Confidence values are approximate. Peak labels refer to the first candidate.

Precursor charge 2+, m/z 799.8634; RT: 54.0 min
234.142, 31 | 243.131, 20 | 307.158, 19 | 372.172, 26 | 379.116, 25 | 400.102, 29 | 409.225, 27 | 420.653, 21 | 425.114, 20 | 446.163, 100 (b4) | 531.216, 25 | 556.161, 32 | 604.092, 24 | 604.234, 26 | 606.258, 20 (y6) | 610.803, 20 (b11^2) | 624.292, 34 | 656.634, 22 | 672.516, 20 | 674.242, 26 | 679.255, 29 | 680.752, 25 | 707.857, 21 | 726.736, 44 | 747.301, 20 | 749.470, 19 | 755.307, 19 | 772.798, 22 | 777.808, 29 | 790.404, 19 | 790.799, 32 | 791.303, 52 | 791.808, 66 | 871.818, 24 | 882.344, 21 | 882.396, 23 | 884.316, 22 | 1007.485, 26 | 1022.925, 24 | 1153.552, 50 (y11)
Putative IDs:
  DC(cam)GIPLSHLQVDGGM (35%)
  something else (65%)
Measured neutral mass: 1597.712 Da

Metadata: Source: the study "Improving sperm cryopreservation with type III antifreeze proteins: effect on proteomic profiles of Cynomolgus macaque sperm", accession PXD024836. The peptides result from digestion with trypsin. Instrument used: timsTOF Pro.